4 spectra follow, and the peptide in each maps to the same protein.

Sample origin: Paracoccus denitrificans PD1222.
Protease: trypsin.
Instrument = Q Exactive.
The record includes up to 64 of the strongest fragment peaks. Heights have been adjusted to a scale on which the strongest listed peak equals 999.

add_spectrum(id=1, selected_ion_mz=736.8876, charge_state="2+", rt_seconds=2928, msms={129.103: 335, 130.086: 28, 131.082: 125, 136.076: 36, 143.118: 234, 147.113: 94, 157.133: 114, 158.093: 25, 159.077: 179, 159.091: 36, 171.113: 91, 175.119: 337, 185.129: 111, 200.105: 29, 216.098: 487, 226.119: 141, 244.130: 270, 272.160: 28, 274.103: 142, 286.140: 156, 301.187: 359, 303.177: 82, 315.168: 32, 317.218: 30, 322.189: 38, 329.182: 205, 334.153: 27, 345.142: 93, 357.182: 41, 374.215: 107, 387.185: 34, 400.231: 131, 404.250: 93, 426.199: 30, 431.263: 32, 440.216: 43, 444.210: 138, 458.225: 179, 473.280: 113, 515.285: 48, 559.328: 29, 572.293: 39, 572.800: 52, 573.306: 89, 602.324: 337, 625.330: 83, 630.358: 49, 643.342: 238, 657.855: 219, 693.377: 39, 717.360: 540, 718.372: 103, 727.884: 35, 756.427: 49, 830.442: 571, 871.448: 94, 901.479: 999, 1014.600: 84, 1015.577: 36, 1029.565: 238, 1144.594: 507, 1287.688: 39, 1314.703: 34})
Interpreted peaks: y1 = 175.12, y2 = 303.18, y3 = 374.22, y4 = 473.28, y5 = 602.32, y6 = 717.36, y7 = 830.44, y8 = 901.48, y9 = 1029.57, y9^2 = 515.29, y10 = 1144.59, y10^2 = 572.80, y12 = 1314.70, y12^2 = 657.86, y13^2 = 693.38, b2 = 159.08, b3 = 216.10, b4 = 329.18, b5 = 444.21, b6 = 572.29, b7 = 643.34, b8 = 756.43, b9 = 871.45, y1-NH3 = 158.09, y3-NH3 = 357.18, b5-H2O = 426.20, b7-H2O = 625.33, a2 = 131.08, a4 = 301.19, p-H2O^2 = 727.88, int GI-CO = 143.12, int AI-CO = 157.13, int GI = 171.11, int AI = 185.13, int AQ = 200.11, int DK = 244.13, int GID = 286.14, int DKA = 315.17
Leading candidate: SAGIDKAIDEVAQR
Estimated confidence: 99%

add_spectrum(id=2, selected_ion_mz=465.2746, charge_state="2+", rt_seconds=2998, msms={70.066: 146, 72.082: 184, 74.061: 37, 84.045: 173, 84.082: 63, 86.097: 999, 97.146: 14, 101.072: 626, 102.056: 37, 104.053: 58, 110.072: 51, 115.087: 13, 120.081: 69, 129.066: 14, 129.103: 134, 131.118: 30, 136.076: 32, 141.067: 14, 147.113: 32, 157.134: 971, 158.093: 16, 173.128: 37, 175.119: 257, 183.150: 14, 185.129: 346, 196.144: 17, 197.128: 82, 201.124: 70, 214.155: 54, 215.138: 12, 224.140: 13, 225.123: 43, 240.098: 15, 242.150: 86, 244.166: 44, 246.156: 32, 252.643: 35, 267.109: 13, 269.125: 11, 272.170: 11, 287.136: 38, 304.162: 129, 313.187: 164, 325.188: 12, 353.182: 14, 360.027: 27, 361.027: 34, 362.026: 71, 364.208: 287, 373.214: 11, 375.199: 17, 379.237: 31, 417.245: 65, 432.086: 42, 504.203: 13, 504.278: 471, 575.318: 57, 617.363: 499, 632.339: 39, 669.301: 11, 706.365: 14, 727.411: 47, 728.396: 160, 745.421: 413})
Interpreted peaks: y1 = 175.12, y2 = 304.16, y3 = 417.25, y4 = 504.28, y4^2 = 252.64, y5 = 617.36, y6 = 745.42, y6^2 = 373.21, b2 = 185.13, b3 = 313.19, y1-NH3 = 158.09, y2-NH3 = 287.14, y6-H2O = 727.41, y6-NH3 = 728.40, y6-H2O^2 = 364.21, a2 = 157.13, int LS-CO = 173.13, int LS = 201.12, int LQ-CO = 214.16, int LQ = 242.15, imm(E-H2O) = 84.05, imm(L/I) = 86.10, imm(Q) = 101.07, imm(E) = 102.06
Leading candidate: ALQLSIER
Estimated confidence: 99%

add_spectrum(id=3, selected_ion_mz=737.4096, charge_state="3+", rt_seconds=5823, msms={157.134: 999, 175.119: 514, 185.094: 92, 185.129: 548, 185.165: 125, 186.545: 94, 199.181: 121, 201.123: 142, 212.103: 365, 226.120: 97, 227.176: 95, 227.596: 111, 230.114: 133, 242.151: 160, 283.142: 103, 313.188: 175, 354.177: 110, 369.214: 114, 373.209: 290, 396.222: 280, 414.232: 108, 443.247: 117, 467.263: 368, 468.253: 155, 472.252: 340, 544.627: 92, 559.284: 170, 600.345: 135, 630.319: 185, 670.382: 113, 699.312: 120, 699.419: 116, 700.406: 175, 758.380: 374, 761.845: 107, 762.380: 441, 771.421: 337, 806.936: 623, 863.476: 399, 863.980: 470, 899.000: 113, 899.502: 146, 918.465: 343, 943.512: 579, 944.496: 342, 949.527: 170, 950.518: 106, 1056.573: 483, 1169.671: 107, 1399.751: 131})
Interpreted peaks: y1 = 175.12, y4 = 472.25, y5 = 559.28, y6 = 630.32, y7 = 758.38, y9 = 943.51, y10 = 1056.57, y11 = 1169.67, y13 = 1399.75, y15^2 = 771.42, y16^2 = 806.94, y17^2 = 863.48, y18^2 = 899.00, y19^2 = 949.53, b2 = 185.13, b3 = 313.19, b4 = 414.23, b4-H2O = 396.22, b5-H2O = 467.26, b5-NH3 = 468.25, a2 = 157.13, int SP = 185.09, int IL-CO = 199.18, int QT-H2O = 212.10, int IL = 227.18, int QT = 230.11, int IQ = 242.15, y17^2 13C = 863.98, y18^2 13C = 899.50
Leading candidate: AIQTAIAAATEILGKQASPAER
Estimated confidence: 99%

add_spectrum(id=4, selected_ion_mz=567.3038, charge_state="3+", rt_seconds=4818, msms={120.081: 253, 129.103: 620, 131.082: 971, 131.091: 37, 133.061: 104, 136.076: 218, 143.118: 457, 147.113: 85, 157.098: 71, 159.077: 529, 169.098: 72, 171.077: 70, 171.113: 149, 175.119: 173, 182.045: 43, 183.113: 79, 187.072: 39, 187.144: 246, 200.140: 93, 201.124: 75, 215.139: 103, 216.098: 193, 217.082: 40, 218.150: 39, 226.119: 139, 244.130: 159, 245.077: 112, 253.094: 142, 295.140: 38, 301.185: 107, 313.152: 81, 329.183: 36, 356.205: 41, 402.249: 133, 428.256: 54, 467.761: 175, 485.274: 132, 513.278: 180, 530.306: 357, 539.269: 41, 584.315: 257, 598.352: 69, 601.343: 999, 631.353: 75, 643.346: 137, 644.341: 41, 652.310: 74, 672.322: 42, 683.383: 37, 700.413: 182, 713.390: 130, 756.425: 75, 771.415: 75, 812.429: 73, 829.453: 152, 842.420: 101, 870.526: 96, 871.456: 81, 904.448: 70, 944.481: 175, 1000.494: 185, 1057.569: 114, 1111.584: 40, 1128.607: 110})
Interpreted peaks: y1 = 133.06, y3 = 402.25, y4 = 530.31, y5 = 601.34, y6 = 700.41, y7 = 829.45, y8 = 944.48, y9 = 1057.57, y10 = 1128.61, y14^2 = 771.42, b2 = 159.08, b3 = 216.10, b4 = 329.18, b7 = 643.35, b8 = 756.43, b9 = 871.46, b10 = 1000.49, y4-NH3 = 513.28, y5-NH3 = 584.32, y6-NH3 = 683.38, y7-NH3 = 812.43, y10-NH3 = 1111.58, a2 = 131.08, a4 = 301.19, int GI-CO = 143.12, int GI = 171.11, int KA = 200.14, int DE-CO = 217.08, int DK = 244.13, int DE = 245.08, int AQR = 356.21
Leading candidate: SAGIDKAIDEVAQRLN
Estimated confidence: 99%

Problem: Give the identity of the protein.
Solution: ATP synthase subunit b (atpF, A1B616).

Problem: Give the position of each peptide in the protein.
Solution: ALQLSIER (116-123), AIQTAIAAATEILGKQASPAER (147-168), SAGIDKAIDEVAQR (169-182), SAGIDKAIDEVAQRLN (169-184).

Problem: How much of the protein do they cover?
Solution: The coverage comes to 46 of 184 residues, or 25%.